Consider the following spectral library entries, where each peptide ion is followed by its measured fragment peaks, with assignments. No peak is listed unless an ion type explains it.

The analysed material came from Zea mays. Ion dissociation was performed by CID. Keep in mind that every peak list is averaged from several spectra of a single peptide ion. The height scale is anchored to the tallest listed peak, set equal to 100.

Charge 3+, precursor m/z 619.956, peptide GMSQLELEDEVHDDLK
m/z=216.092 i=20 ann=internal SQ;
m/z=260.191 i=28 ann=y2;
m/z=329.175 i=17 ann=internal SQL;
m/z=375.216 i=14 ann=y3;
m/z=386.143 i=16 ann=b4-18;
m/z=458.217 i=24 ann=internal SQLE;
m/z=490.244 i=27 ann=y4;
m/z=517.237 i=13 ann=b5;
m/z=550.239 i=19 ann=y9^2;
m/z=606.781 i=56 ann=y10^2;
m/z=613.943 i=19 ann=p-18^3;
m/z=627.299 i=62 ann=y5;
m/z=662.294 i=39 ann=y11-18^2;
m/z=671.302 i=78 ann=y11^2;
m/z=718.836 i=14 ann=y12-18^2;
m/z=726.366 i=37 ann=y6;
m/z=727.843 i=100 ann=y12^2;
m/z=782.868 i=20 ann=y13-18^2;
m/z=783.360 i=36 ann=y13-17^2;
m/z=791.870 i=20 ann=y13^2;
m/z=826.384 i=14 ann=y14-18^2;
m/z=835.388 i=80 ann=y14^2;
m/z=855.408 i=23 ann=y7;
m/z=970.434 i=55 ann=y8;
m/z=1081.460 i=15 ann=y9-18;
m/z=1099.474 i=47 ann=y9;
m/z=1212.560 i=25 ann=y10;
m/z=1341.594 i=13 ann=y11
Confidence in the match: almost certain, 99%

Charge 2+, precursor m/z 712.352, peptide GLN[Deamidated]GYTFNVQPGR
m/z=329.187 i=85 ann=y3;
m/z=457.244 i=57 ann=y4;
m/z=478.223 i=32 ann=a5;
m/z=506.218 i=28 ann=b5;
m/z=556.310 i=33 ann=y5;
m/z=607.266 i=22 ann=b6;
m/z=627.290 i=36 ann=y11^2;
m/z=670.352 i=78 ann=y6;
m/z=683.832 i=18 ann=y12^2;
m/z=703.336 i=22 ann=p-18^2;
m/z=703.834 i=23 ann=p-17^2;
m/z=704.335 i=23 ann=p-17^2 isotope;
m/z=817.421 i=100 ann=y7;
m/z=918.467 i=100 ann=y8;
m/z=967.440 i=18 ann=b9;
m/z=1081.531 i=31 ann=y9;
m/z=1095.502 i=21 ann=b10;
m/z=1253.578 i=30 ann=y11
Confidence in the match: almost certain, 99%

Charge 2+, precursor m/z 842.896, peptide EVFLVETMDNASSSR
m/z=358.171 i=14 ann=b3-18;
m/z=376.180 i=47 ann=b3;
m/z=461.269 i=28 ann=a4;
m/z=471.256 i=34 ann=b4-18;
m/z=489.265 i=52 ann=b4;
m/z=507.249 i=14 ann=y5;
m/z=560.338 i=15 ann=a5;
m/z=588.331 i=54 ann=b5;
m/z=621.293 i=18 ann=y6;
m/z=717.368 i=21 ann=b6;
m/z=720.325 i=10 ann=y13-17^2;
m/z=728.830 i=20 ann=y13^2;
m/z=736.316 i=37 ann=y7;
m/z=833.880 i=28 ann=p-18^2;
m/z=867.345 i=48 ann=y8;
m/z=968.397 i=73 ann=y9;
m/z=1097.442 i=100 ann=y10;
m/z=1196.507 i=55 ann=y11
Confidence in the match: almost certain, 99%